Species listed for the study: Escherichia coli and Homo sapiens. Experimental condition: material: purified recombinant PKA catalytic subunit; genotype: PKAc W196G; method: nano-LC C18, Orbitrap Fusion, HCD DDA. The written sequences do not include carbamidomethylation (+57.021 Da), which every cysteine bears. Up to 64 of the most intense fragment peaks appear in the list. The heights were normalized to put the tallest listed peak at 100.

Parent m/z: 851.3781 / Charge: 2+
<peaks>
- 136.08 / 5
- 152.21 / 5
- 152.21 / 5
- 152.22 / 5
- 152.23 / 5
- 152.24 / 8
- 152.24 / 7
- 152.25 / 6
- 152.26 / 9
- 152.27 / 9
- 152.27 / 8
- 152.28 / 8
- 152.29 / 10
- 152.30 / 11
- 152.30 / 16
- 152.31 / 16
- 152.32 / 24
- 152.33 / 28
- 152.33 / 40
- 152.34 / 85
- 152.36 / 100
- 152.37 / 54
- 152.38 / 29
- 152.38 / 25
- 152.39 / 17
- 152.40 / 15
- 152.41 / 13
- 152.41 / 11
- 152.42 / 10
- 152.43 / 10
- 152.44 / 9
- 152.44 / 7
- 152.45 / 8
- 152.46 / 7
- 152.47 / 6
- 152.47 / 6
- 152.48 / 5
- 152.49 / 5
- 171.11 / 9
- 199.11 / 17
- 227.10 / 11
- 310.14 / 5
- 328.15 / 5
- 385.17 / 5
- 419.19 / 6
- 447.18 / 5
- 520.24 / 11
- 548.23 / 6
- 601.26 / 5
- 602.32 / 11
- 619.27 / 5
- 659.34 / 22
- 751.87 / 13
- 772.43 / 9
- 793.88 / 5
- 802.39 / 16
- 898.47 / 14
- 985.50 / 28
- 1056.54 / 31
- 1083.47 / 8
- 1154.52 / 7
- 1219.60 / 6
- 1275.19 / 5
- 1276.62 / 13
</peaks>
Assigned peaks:
602.32: y6
659.34: y7 +G
772.43: y8 +L
1083.47: y11 +SGS(ph)
1154.52: y12 +A
199.11: b2 +TP
328.15: b3 +E
385.17: b4 +G
548.23: b5 +Y
619.27: b6 +A
898.47: y10-H3PO4
985.50: y11-H3PO4
1056.54: y12-H3PO4
1219.60: y13-H3PO4
1276.62: y14-H3PO4
751.87: y16-H3PO4²⁺
310.14: b3-H2O
601.26: b6-H2O
171.11: a2
520.24: a5
802.39: parent-H3PO4²⁺
447.18: int PEGY
136.08: immonium Y
Top hit: TPEGYASGS(ph)LGPTTAGR (0.90); or TPEGYAS(ph)GSLGPTTAGR (0.05)
The peaks do not settle the modification site.
PTMs: phosphorylation on S9
Theoretical neutral mass: 1700.7407 Da
Error: +0.6 ppm
Measured neutral mass: 1700.742 Da